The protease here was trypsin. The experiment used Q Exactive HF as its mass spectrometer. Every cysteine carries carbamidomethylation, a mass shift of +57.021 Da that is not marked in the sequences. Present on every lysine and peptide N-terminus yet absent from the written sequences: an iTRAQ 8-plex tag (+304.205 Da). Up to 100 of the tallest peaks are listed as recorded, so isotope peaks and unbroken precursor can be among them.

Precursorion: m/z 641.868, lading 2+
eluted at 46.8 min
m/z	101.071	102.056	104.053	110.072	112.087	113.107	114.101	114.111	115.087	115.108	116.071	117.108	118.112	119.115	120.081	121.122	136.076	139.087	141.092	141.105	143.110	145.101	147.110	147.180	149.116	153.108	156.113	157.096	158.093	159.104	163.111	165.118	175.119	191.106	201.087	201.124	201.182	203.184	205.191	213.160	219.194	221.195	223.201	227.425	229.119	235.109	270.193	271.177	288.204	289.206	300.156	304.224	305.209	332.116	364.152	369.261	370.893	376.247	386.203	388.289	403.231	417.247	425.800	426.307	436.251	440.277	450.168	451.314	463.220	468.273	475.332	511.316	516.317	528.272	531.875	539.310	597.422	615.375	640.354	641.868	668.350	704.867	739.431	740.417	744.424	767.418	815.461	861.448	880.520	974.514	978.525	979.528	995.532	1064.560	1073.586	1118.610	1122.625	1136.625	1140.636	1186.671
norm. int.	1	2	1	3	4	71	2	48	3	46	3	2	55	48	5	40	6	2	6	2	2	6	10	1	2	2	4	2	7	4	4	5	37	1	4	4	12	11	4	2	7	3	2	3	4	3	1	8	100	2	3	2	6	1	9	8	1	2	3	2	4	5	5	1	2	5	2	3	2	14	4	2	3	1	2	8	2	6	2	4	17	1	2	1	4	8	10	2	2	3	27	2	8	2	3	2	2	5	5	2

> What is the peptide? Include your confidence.
#1 YAEVLDLR, 99%

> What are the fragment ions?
[(175.119, "y1"), (288.204, "y2"), (403.231, "y3"), (516.317, "y4"), (615.375, "y5"), (744.424, "y6"), (815.461, "y7"), (468.273, "b1"), (539.310, "b2"), (668.350, "b3"), (767.418, "b4"), (880.520, "b5"), (995.532, "b6"), (158.093, "y1-NH3"), (270.193, "y2-H2O"), (271.177, "y2-NH3"), (386.203, "y3-NH3"), (440.277, "a1"), (511.316, "a2"), (739.431, "a4"), (641.868, "precursor^2"), (201.087, "int(AE)"), (201.124, "int(EV-CO)"), (213.160, "int(VL)"), (229.119, "int(EV)"), (300.156, "int(AEV)"), (102.056, "immonium E"), (112.087, "immonium R-NH3"), (136.076, "immonium Y"), (113.107, "reporter"), (114.111, "reporter"), (115.108, "reporter"), (117.108, "reporter"), (118.112, "reporter"), (119.115, "reporter"), (121.122, "reporter"), (289.206, "y2 13C")]

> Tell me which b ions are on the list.
b1, b2, b3, b4, b5 and b6.